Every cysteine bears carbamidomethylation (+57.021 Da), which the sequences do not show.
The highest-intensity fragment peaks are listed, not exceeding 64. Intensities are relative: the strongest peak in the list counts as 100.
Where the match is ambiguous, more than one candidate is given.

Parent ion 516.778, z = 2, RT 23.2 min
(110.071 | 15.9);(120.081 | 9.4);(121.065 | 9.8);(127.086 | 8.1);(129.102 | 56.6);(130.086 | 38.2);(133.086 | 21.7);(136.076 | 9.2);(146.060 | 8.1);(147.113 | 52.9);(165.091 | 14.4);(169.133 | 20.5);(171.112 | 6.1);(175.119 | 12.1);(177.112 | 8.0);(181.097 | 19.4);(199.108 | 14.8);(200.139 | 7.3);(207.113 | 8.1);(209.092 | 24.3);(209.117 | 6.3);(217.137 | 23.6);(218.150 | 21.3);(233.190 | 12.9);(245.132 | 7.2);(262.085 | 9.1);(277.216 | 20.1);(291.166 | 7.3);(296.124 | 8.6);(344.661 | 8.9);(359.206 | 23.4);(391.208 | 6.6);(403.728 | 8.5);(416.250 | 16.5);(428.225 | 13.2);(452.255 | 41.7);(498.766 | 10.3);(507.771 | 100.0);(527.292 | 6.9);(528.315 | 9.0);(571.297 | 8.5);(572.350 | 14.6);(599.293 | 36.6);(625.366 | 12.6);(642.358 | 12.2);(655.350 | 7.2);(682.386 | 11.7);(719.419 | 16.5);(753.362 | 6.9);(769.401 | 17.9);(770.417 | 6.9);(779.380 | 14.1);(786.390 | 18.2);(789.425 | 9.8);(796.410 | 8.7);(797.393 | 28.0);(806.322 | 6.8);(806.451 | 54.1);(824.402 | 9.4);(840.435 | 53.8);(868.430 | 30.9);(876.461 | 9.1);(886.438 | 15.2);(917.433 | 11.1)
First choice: EPSFRPTAK
Match confidence: near certain, 99%
Runners-up: none in contention
Modified residues: none
Intensity explained: 53%
From protein: Serine/threonine-protein kinase 24 (STK24, Q9Y6E0)
Residues: 270-278
Observed mass: 1031.541 Da
Fragment ions: F immonium at 120.081, y1-H2O at 129.102, y1-NH3 at 130.086, y1 at 147.113, a2 at 199.108, y2-H2O at 200.139, b2-H2O at 209.092, y2 at 218.150, b3-H2O at 296.124, int SFR at 391.208, y7^2 at 403.728, y4 at 416.250, y8^2 at 452.255, precursor-H2O^2 at 507.771, y5 at 572.350, b5-H2O at 599.293, y6 at 719.419, y7-NH3 at 789.425, b7-H2O at 797.393, y7 at 806.451, b8-H2O at 868.430, b8 at 886.438

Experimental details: Derived from Homo sapiens. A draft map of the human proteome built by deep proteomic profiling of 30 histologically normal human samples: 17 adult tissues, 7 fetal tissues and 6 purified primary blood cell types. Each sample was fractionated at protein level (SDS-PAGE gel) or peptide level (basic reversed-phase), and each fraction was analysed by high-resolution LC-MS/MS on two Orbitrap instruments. Experimental condition: clinical group: histologically normal; time: adult; material: B cells; extract: basic reversed-phase peptide fractionation; method: basic reversed-phase fractionation, LTQ Orbitrap Elite; fraction: 18. The peptides result from digestion with trypsin. How were the ions fragmented? By HCD.